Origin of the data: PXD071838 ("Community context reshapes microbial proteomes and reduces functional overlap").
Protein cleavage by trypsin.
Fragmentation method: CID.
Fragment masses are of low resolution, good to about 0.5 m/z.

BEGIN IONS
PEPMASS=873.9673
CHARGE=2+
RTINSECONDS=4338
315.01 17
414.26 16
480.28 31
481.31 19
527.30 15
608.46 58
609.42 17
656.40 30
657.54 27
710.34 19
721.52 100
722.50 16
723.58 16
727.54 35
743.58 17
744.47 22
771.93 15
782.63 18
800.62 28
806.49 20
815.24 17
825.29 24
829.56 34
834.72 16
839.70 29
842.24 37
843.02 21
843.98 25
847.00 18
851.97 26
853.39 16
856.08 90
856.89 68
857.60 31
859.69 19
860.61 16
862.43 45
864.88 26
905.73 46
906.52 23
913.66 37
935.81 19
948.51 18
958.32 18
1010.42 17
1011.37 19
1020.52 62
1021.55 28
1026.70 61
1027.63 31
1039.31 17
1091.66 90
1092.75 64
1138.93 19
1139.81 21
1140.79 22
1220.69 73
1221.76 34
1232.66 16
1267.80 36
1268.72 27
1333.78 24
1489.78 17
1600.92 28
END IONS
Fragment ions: 480.28 -> y4, 608.46 -> y5, 721.52 -> y6, 834.72 -> y7, 905.73 -> y8, 1020.52 -> y9, 1091.66 -> y10, 1220.69 -> y11, 1333.78 -> y12, 414.26 -> b4, 527.30 -> b5, 656.40 -> b6, 727.54 -> b7, 842.24 -> b8, 913.66 -> b9, 1026.70 -> b10, 1139.81 -> b11, 1267.80 -> b12, 1600.92 -> b15, 710.34 -> b7-NH3, 864.88 -> precursor-H2O^2, 609.42 -> y5 13C, 722.50 -> y6 13C, 1021.55 -> y9 13C, 1027.63 -> b10 13C, 1092.75 -> y10 13C, 1221.76 -> y11 13C, 1268.72 -> b12 13C
Proposed sequence: VNEALEADAIIQGYIK
Posterior probability: 0.99
Mods: none | Formula: C78H127N19O26 | Calculated monoisotopic mass: 1745.9200 Da | Cleavages seen: 10 of 15 | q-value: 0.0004 | Measured neutral mass: 1745.920 Da | Order taken from the database: V1-A4, G13-I15